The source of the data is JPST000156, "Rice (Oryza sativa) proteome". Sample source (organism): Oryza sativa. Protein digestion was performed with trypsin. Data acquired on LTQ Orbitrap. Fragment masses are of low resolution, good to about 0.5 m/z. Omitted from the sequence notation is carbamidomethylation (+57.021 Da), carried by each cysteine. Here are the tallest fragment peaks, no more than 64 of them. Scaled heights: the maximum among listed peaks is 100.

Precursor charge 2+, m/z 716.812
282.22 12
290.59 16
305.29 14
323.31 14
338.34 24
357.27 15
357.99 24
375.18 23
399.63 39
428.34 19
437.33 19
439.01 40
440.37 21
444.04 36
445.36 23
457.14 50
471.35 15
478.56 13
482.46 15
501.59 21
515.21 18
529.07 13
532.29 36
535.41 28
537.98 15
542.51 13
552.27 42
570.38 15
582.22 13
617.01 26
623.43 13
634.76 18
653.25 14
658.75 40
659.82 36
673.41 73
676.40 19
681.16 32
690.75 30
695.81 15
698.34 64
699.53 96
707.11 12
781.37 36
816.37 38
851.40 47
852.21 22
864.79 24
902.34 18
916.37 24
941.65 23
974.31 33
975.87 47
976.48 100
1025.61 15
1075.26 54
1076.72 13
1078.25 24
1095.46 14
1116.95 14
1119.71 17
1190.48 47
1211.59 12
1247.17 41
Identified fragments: 338.34 (y2); 357.99 (b4); 437.33 (y3); 439.01 (b5-H2O); 457.14 (b5); 617.01 (b6); 653.25 (y5); 816.37 (y6); 976.48 (y7); 1075.26 (y8); 1095.46 (b10); 1190.48 (y9)
Proposed sequence: NAGDVCYSEVYR - very high
Elemental formula: C60H89N17O22S | Share of listed intensity explained: 25% | Bonds covered: 7 of 11 | Precursor neutral mass: 1431.609 Da